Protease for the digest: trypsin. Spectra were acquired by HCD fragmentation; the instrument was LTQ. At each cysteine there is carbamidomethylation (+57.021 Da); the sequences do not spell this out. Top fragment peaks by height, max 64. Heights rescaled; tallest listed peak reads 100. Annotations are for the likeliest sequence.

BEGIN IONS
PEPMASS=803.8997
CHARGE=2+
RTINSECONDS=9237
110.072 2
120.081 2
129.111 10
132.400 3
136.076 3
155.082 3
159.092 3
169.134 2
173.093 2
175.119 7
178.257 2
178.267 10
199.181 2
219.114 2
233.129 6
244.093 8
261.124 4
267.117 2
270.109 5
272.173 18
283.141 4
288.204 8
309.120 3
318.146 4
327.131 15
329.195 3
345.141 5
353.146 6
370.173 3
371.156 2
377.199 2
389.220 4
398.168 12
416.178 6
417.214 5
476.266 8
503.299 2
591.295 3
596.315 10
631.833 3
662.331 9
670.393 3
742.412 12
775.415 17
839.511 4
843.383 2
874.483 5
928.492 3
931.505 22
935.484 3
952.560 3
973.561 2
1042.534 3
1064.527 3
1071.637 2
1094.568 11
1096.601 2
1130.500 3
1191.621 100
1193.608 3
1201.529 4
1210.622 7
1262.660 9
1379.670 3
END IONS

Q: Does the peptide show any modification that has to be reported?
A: Negative.

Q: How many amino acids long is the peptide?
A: 16 residues long.

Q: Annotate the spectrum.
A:
175.12 y(1)
377.20 y(3)
476.27 y(4)
591.30 y(5)
662.33 y(6)
775.42 y(7)
874.48 y(8)
931.51 y(9)
1094.57 y(10)
1191.62 y(11)
596.32 y(11) 2+
1262.66 y(12)
631.83 y(12) 2+
244.09 b(3)
345.14 b(4)
416.18 b(5)
327.13 b(4)-H2O
398.17 b(5)-H2O
155.08 internal AT-H2O
173.09 internal AT
233.13 internal PY-CO
261.12 internal PY
318.15 internal PYG
417.21 internal PYGV
136.08 Y immonium

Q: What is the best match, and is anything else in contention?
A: GDATAPYGVIADVMAR
How sure: 99%

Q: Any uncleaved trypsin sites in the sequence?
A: There are none.

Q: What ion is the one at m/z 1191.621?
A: The peak at m/z 1191.621 belongs to y(11), i.e. the last 11 residues (PYGVIADVMAR), charge 1+.